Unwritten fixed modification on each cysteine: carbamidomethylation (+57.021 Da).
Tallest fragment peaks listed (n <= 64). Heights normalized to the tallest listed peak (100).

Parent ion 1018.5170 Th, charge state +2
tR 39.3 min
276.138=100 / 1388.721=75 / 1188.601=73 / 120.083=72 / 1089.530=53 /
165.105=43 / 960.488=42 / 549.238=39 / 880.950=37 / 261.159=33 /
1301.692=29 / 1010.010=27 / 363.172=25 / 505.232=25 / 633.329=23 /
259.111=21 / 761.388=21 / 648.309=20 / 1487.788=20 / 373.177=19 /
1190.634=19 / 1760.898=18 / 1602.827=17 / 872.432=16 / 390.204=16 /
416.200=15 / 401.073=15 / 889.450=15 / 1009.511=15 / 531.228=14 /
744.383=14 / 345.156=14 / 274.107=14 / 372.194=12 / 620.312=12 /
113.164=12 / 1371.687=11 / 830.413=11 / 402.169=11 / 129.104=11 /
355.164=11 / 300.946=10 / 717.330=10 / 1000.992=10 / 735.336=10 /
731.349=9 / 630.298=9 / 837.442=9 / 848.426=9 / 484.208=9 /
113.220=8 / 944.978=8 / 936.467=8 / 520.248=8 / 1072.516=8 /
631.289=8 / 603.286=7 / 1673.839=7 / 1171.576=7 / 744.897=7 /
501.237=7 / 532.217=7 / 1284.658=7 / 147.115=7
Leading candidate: FQSADVSIVEAQQKDENK, 99%
Modifications: none
Formula: C86H138N24O33
Calculated monoisotopic mass: 2034.9858 Da
Precursor error: +16.5 ppm
Explained intensity: 82%
Bonds covered: 17 of 17
Observed mass: 2035.019 Da
Stretches of unproven order: none
Peak assignments: 120.083 F immonium | 129.104 y1-H2O | 147.115 y1 | 259.111 b2-NH3 | 261.159 y2 | 274.107 internal-SAD | 276.138 b2 | 363.172 b3 | 372.194 y3-H2O | 373.177 y3-NH3 | 390.204 y3 | 402.169 internal-QSAD | 416.200 b4-H2O | 501.237 internal-QKDE | 505.232 y4 | 531.228 b5-H2O | 549.238 b5 | 620.312 a6 | 630.298 b6-H2O | 633.329 y5 | 648.309 b6 | 717.330 b7-H2O | 735.336 b7 | 761.388 y6 | 830.413 b8-H2O | 848.426 b8 | 872.432 y16-NH3++ | 880.950 y16++ | 889.450 y7 | 936.467 y17-NH3++ | 944.978 y17++ | 960.488 y8 | 1009.511 precursor-H2O++ | 1010.010 precursor-NH3++ | 1089.530 y9 | 1171.576 y10-NH3 | 1188.601 y10 | 1284.658 y11-NH3 | 1301.692 y11 | 1371.687 y12-NH3 | 1388.721 y12 | 1487.788 y13 | 1602.827 y14 | 1760.898 y16

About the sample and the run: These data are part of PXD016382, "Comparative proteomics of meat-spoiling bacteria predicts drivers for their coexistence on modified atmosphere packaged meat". Conditions of this sample: material: bacterial cells; medium: meat simulation medium; time: exponential growth phase. Protease: trypsin. The spectra come from Q Exactive HF-X, and fragmentation was by HCD.